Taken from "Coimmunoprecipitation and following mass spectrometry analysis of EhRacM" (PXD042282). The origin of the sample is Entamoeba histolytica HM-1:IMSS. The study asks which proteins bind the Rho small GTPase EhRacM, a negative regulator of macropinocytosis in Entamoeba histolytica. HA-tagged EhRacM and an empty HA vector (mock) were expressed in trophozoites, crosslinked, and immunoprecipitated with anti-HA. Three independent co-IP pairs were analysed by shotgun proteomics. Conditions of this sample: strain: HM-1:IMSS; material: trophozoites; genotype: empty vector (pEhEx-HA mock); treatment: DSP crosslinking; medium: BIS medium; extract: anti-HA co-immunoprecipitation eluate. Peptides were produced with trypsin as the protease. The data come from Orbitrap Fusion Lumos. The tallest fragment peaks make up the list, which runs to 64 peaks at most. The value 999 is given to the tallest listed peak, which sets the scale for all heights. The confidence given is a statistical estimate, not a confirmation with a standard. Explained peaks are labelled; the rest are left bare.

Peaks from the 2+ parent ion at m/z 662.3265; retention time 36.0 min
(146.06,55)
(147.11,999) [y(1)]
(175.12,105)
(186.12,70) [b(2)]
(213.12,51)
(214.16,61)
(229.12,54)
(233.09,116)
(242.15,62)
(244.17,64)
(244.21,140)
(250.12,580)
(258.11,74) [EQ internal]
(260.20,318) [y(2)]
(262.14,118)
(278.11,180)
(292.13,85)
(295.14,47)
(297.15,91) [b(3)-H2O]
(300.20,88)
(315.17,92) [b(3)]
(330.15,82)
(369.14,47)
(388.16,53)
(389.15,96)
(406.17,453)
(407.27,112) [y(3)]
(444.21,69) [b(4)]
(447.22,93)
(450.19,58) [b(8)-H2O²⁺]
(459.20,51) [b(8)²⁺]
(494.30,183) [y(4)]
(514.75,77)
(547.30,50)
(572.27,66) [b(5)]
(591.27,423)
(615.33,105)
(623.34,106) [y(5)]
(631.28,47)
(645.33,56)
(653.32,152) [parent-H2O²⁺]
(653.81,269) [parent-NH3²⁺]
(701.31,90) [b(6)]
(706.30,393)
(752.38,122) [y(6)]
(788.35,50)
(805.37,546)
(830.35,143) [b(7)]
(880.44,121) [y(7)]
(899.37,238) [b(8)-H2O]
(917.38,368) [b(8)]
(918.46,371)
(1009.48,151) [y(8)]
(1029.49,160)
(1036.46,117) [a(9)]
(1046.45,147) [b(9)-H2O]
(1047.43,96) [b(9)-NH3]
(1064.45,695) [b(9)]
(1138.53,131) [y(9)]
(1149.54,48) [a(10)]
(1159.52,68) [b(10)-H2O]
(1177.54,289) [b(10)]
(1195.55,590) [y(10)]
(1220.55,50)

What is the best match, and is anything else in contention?
KGEEQEESFIK
Certainty: 99%
Probable second peptide in the scan: NYQIVDGSGNEK (2+, m/z 662.31): b(2) = 278.11, b(3) = 406.17, y(4) = 447.22, y(6) = 591.27, y(7) = 706.30, y(8) = 805.37